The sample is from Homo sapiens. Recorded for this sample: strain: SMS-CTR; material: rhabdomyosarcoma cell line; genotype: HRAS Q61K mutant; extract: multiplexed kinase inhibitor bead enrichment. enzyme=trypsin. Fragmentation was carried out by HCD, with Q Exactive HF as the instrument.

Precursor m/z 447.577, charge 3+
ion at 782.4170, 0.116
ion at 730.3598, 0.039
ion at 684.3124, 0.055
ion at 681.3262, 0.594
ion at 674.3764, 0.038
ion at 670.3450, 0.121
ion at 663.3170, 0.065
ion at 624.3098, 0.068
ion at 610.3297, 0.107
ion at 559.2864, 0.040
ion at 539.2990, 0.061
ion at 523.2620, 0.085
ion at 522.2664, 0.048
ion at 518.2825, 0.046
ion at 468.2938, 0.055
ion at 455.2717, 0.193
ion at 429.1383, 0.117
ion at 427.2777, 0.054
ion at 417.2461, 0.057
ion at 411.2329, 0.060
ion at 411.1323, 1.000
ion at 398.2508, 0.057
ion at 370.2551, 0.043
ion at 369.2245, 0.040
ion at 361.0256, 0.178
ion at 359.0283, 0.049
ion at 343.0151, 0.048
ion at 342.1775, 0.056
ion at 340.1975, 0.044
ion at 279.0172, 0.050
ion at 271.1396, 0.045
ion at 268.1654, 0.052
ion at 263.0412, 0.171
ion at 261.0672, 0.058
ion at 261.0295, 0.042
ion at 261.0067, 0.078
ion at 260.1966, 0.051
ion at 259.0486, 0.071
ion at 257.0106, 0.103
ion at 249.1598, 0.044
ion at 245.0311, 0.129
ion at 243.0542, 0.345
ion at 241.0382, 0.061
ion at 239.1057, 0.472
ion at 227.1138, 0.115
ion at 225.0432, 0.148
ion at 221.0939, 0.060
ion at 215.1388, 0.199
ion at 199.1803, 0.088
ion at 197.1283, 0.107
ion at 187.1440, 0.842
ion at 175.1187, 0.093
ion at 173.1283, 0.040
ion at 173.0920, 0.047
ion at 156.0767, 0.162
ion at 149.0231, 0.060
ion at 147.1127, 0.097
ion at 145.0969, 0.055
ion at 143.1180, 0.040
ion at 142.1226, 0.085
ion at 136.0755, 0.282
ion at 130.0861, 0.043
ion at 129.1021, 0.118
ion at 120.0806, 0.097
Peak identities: 129.10 [y1-18] | 130.09 [y1-17] | 147.11 [y1] | 260.20 [y2] | 370.26 [a4] | 398.25 [b4] | 427.28 [a5] | 455.27 [b5] | 518.28 [y4] | 674.38 [y6]
Interpretation: RLGAGPDGVEEIK (confidence 0.85)
Modifications: none
Share of listed intensity explained: 9%
Cleavages seen: 6 of 12
Protein match: Ribosomal protein S6 kinase alpha-3 (RPS6KA3, P51812)
Protein positions: 310-322
Peptide ends: one end was not made by the enzyme
Stretches of unproven order: R1-A4, P6-D7, G8-V9